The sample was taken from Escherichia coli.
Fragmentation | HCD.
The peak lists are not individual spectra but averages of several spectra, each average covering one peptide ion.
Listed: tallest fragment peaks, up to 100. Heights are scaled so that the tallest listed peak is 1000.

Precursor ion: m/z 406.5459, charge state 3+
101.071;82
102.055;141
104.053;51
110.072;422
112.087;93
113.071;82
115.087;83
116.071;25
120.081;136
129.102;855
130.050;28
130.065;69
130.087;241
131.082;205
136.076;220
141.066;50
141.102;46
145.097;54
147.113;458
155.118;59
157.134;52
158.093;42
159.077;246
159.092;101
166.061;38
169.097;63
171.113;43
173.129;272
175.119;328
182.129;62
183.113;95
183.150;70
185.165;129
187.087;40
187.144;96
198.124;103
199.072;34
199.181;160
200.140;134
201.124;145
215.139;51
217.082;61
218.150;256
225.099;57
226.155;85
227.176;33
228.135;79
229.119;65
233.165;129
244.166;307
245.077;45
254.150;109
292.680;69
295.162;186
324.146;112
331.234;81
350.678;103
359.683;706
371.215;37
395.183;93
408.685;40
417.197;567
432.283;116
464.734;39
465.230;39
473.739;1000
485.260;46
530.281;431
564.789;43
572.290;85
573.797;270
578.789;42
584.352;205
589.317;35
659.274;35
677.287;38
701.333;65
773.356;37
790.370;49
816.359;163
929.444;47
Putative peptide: ASIIDESNGRR
Match confidence: very strong, 99%
Mods: none
Formula: C48H84N18O19
Bonds covered: 7 of 10
Order not shown by the fragments: S7-R10
Annotation:
mz,ion
102.055,imm. E
112.087,imm. R-NH3
131.082,a2
141.066,b2-H2O
158.093,y1-NH3
159.077,b2
173.129,int. SI-CO
175.119,y1
183.113,int. SI-H2O
199.072,int. ES-H2O
199.181,int. II-CO
201.124,int. SI
217.082,int. ES
227.176,int. II
229.119,int. ID
244.166,a3
245.077,int. DE
254.150,b3-H2O
295.162,y5^2
350.678,y6-H2O^2
359.683,y6^2
371.215,y3-NH3
408.685,y7-NH3^2
417.197,y7^2
464.734,y8-H2O^2
465.230,y8-NH3^2
473.739,y8^2
485.260,y4-NH3
530.281,y9^2
564.789,y10-H2O^2
572.290,y5-NH3
573.797,y10^2
589.317,y5
701.333,y6-NH3
816.359,y7-NH3
929.444,y8-NH3